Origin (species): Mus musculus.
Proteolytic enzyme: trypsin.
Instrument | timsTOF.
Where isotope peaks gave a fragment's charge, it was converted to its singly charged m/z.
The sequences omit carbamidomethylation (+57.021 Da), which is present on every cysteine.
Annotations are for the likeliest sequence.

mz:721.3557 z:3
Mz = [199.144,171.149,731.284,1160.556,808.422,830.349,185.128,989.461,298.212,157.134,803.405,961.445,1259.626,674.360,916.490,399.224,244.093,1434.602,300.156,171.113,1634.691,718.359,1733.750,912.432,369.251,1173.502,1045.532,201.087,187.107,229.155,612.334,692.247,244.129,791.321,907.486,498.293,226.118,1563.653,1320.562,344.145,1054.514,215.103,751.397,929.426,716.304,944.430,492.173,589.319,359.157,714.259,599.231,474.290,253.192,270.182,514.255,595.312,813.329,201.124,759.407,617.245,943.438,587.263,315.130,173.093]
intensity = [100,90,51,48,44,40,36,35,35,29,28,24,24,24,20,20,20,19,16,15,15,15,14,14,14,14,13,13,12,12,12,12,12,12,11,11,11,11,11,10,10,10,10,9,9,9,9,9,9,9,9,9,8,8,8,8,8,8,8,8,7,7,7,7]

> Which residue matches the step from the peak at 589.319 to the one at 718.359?
Difference 129.040, in line with glutamate (E) (residue mass 129.043).

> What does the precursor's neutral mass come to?
The neutral mass is 2161.045 Da, from (m/z − 1.00728) × 3.

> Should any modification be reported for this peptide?
No modification to report.

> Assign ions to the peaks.
| m/z | ion |
|---|---|
| 171.149 | a2 |
| 199.144 | b2 |
| 270.182 | int VVA |
| 298.212 | b3 |
| 300.156 | int VAE |
| 315.130 | int AEN |
| 344.145 | int DDI |
| 359.157 | int DKD |
| 369.251 | b4 |
| 399.224 | int VVAE |
| 474.290 | y4 |
| 492.173 | int NFDD |
| 498.293 | b5 |
| 589.319 | y5 |
| 595.312 | b6-NH3 |
| 612.334 | b6 |
| 718.359 | y6 |
| 759.407 | b7 |
| 943.438 | y8-H2O |
| 944.430 | y8-NH3 |
| 961.445 | y8 |
| 989.461 | b9 |

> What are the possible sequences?
VVVAENFDDIVNEEDKDVL - 0.99

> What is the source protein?
Protein disulfide-isomerase A3 (Pdia3, P27773), residues 380 to 398.

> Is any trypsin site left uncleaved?
The number of missed sites is 1: after K16.